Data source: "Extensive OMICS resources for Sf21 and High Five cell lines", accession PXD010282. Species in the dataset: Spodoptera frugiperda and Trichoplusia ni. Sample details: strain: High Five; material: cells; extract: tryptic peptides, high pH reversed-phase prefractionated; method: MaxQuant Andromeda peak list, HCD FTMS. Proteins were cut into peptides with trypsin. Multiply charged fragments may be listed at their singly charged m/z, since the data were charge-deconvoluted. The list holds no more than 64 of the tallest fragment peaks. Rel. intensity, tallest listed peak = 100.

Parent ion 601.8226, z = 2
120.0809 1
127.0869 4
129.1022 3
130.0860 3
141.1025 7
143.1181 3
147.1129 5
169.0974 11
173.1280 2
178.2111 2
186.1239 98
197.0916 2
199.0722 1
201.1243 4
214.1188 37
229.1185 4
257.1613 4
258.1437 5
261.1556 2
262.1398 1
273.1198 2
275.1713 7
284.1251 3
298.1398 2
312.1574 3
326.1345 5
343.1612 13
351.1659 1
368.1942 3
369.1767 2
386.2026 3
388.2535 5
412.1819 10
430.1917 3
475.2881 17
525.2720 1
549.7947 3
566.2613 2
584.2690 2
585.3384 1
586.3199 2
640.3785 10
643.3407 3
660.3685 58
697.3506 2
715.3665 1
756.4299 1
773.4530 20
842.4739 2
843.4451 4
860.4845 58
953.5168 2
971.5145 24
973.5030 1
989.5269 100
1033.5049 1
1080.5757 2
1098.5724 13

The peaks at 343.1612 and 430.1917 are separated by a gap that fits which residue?
Measured gap 87.0305 versus residue mass 87.0320: a match to serine (S).

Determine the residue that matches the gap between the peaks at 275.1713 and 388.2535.
It works out to 113.0822, which fits leucine or isoleucine (L/I) (residue mass 113.0841).

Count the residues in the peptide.
It has 11 residues.

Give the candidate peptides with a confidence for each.
NVESIGQSLQK - confident, 99%

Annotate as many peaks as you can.
147.1129 y1 +K | 275.1713 y2 +Q | 388.2535 y3 +L | 475.2881 y4 +S | 660.3685 y6 +GQ | 773.4530 y7 +I | 860.4845 y8 +S | 989.5269 y9 +E | 214.1188 b2 +NV | 343.1612 b3 +E | 430.1917 b4 +S | 129.1022 y1-H2O | 130.0860 y1-NH3 | 257.1613 y2-H2O | 258.1437 y2-NH3 | 585.3384 y5-H2O | 586.3199 y5-NH3 | 643.3407 y6-NH3 | 756.4299 y7-NH3 | 842.4739 y8-H2O | 971.5145 y9-H2O | 197.0916 b2-NH3 | 326.1345 b3-NH3 | 412.1819 b4-H2O | 525.2720 b5-H2O | 186.1239 a2 | 173.1280 int SI-CO | 201.1243 int SI | 229.1185 int VE | 273.1198 int GQS | 386.2026 int SIGQ

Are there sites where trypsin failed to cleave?
It has none.

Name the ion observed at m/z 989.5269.
The ion y9 gives the peak at m/z 989.5269; it corresponds to the last 9 residues (ESIGQSLQK), charge 1+.